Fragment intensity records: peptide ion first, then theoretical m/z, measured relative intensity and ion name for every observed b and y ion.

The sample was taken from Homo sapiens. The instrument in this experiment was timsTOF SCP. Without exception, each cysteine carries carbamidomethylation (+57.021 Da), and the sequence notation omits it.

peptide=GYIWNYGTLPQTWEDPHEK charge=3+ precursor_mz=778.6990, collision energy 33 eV
1057.503  251 = y17 2+
1000.961  340 = y16 2+
940.416  226 = y7
907.921  651 = y15 2+
850.899  328 = y14 2+
797.362  264 = b6
769.368  498 = y13 2+
754.337  294 = y6
690.333  345 = y11 2+
634.298  468 = b5
633.791  1000 = y10 2+
625.294  187 = y5
520.255  332 = b4
510.267  481 = y4
470.712  498 = y7 2+
334.176  357 = b3

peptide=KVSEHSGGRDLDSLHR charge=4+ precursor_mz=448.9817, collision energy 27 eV
855.432  383 = y7
783.374  518 = y14 2+
740.405  189 = y6
739.858  622 = y13 2+
684.829  408 = b13 2+
675.337  741 = y12 2+
627.321  224 = y5
606.808  1000 = y11 2+
581.304  403 = b5
563.292  448 = y10 2+
512.294  363 = y4
428.220  672 = y7 2+
425.262  269 = y3
314.164  597 = y5 2+
312.178  667 = y2
291.156  761 = b5 2+

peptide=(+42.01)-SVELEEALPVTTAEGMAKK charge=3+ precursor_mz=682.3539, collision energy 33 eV
1132.603  448 = y11
936.482  493 = y9
908.972  412 = y17 2+
835.434  302 = y8
800.367  81 = b7
734.387  831 = y7
729.330  603 = b6
723.387  699 = y14 2+
663.349  625 = y6
566.805  1000 = y11 2+
471.245  147 = b4
358.161  662 = b3
229.118  463 = b2

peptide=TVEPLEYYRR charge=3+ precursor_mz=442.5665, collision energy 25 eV
899.473  409 = y6
786.389  758 = y5
612.822  818 = y9 2+
563.288  1000 = y8 2+
498.767  833 = y7 2+
450.240  856 = y6 2+

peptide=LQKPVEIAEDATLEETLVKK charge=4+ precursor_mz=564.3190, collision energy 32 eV
1295.684  497 = b12
1060.625  383 = y9
1054.578  360 = b19 2+
959.577  371 = y8
943.012  354 = y17 2+
894.485  434 = y16 2+
879.530  389 = b8
846.493  1000 = y7
808.493  503 = b7
780.430  594 = y14 2+
723.888  674 = y13 2+
717.451  503 = y6
695.409  480 = b6
688.369  360 = y12 2+
623.848  600 = y11 2+
597.822  634 = b11 2+
588.408  628 = y5
566.366  320 = b5
566.335  474 = y10 2+
562.303  600 = b10 2+
530.816  840 = y9 2+
504.790  657 = b9 2+
487.360  554 = y4
467.298  257 = b4
440.269  309 = b8 2+
423.750  354 = y7 2+
404.750  668 = b7 2+
374.276  577 = y3
348.208  583 = b6 2+
275.208  509 = y2

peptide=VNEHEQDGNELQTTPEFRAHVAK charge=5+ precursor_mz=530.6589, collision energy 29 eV
1152.455  302 = b10
1023.413  383 = b9
909.370  67 = b8
828.484  933 = y7
737.321  624 = b6
697.303  376 = b12 2+
692.870  812 = y12 2+
681.415  510 = y6
628.841  792 = y11 2+
609.263  470 = b5
578.317  718 = y10 2+
576.731  778 = b10 2+
527.793  1000 = y9 2+
512.210  705 = b9 2+
455.188  698 = b8 2+
414.746  839 = y7 2+
343.161  523 = b3
317.218  638 = y3

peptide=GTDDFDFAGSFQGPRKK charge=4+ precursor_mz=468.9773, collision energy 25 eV
860.510  318 = y7
798.294  143 = b7
742.886  1000 = y13 2+
713.442  520 = y6
669.352  435 = y12 2+
651.226  331 = b6
585.383  532 = y5
538.304  987 = y10 2+
536.199  896 = b5
528.362  422 = y4
502.785  805 = y9 2+
474.275  480 = y8 2+
430.759  584 = y7 2+
389.130  610 = b4

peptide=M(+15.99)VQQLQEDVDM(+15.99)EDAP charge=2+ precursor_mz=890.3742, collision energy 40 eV
1349.571  106 = b11
1202.536  317 = b10
1087.509  392 = b9
1036.378  270 = y9
988.440  672 = b8
873.413  365 = b7
792.308  254 = y7
744.371  307 = b6
693.240  423 = y6
616.312  1000 = b5
578.213  196 = y5
503.228  381 = b4
375.170  296 = b3
247.111  460 = b2

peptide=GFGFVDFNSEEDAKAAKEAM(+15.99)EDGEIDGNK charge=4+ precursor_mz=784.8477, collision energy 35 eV
1126.995  475 = y21 2+
1083.479  652 = y20 2+
797.357  958 = y15 2+
726.320  796 = y13 2+
675.331  602 = y6
623.282  754 = b6
508.255  483 = b5
409.187  704 = b4
262.119  1000 = b3